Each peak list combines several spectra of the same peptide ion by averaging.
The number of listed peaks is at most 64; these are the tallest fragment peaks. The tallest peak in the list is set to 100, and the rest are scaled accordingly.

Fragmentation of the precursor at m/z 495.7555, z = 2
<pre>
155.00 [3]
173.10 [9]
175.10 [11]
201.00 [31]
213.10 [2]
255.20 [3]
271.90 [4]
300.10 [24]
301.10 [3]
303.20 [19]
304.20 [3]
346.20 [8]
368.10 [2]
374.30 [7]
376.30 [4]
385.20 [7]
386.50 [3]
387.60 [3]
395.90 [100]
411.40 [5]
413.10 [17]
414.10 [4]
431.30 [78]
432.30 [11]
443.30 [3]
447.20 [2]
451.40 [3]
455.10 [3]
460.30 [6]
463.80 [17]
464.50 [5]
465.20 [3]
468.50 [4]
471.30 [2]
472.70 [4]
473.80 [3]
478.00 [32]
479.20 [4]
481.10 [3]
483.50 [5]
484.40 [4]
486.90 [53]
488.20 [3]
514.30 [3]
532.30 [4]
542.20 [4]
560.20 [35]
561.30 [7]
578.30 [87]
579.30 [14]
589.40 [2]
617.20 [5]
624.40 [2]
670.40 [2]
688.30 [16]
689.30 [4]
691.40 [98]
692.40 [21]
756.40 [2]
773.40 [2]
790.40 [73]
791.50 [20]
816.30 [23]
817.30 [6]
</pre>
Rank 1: AEVLM[+15.9949]GAQR (secure, 99%)
Mods: oxidation on M5 | Chemical formula: C40H71N13O14S | Calculated mass: 989.4964 Da | Species: Rattus norvegicus | Stretches of unproven order: A1-E2
Annotation:
<pre>
155.00 [3] unassigned
173.10 [9] a2
175.10 [11] y1
201.00 [31] b2
213.10 [2] unassigned
255.20 [3] unassigned
271.90 [4] unassigned
300.10 [24] b3
301.10 [3] unassigned
303.20 [19] y2
304.20 [3] unassigned
346.20 [8] unassigned
368.10 [2] unassigned
374.30 [7] y3
376.30 [4] unassigned
385.20 [7] unassigned
386.50 [3] unassigned
387.60 [3] unassigned
395.90 [100] y7(2+)
411.40 [5] unassigned
413.10 [17] b4
414.10 [4] unassigned
431.30 [78] y4
432.30 [11] y4+i
443.30 [3] unassigned
447.20 [2] unassigned
451.40 [3] unassigned
455.10 [3] unassigned
460.30 [6] unassigned
463.80 [17] unassigned
464.50 [5] unassigned
465.20 [3] unassigned
468.50 [4] unassigned
471.30 [2] unassigned
472.70 [4] unassigned
473.80 [3] unassigned
478.00 [32] unassigned
479.20 [4] unassigned
481.10 [3] unassigned
483.50 [5] unassigned
484.40 [4] unassigned
486.90 [53] precursor-H2O(2+)
488.20 [3] unassigned
514.30 [3] unassigned
532.30 [4] unassigned
542.20 [4] b5-H2O
560.20 [35] b5
561.30 [7] unassigned
578.30 [87] y5
579.30 [14] y5+i
589.40 [2] unassigned
617.20 [5] b6
624.40 [2] unassigned
670.40 [2] b7-H2O
688.30 [16] b7
689.30 [4] b7+i
691.40 [98] y6
692.40 [21] y6+i
756.40 [2] unassigned
773.40 [2] y7-NH3
790.40 [73] y7
791.50 [20] y7+i
816.30 [23] b8
817.30 [6] b8+i
</pre>

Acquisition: The material is from Rattus norvegicus. Fragmentation method: CID. Fragment m/z values are accurate only to about 0.5.